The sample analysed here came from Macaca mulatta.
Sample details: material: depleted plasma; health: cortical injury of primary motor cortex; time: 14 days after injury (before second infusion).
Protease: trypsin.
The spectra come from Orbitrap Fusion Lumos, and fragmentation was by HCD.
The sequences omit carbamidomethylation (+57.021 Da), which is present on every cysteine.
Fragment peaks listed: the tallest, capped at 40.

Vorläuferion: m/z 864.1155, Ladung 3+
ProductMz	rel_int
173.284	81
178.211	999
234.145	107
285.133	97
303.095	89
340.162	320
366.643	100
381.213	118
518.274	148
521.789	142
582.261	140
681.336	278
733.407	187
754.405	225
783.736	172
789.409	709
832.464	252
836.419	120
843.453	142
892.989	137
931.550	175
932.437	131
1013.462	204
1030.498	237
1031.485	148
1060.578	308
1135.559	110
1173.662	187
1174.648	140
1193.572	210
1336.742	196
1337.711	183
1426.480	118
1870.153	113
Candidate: (pyro)-QLPGGQNQVSYVYLEVVSKHFSK - 99%
Modifications: cyclisation to pyroglutamate on the N-terminus
Molecular formula: C119H180N30O35
Bond coverage: 12 of 22
Source protein: Complement C5 (C5, F7GHV1)
Position in protein: 91-113
Order taken from the database: Q1-L2, P3-Q8, S10-V12, S18-K19, S22-K23
Fragment matches: 789.409 (y21^3) | 340.162 (internal-PGGQ) | 1060.578 (y9) | 832.464 (y7) | 1336.742 (y11) | 733.407 (y6) | 1173.662 (y10) | 931.550 (y8) | 518.274 (y4) | 843.453 (y14^2) | 521.789 (y9-H2O^2) | 582.261 (internal-PGGQNQ) | 892.989 (y15^2) | 381.213 (y3) | 234.145 (y2)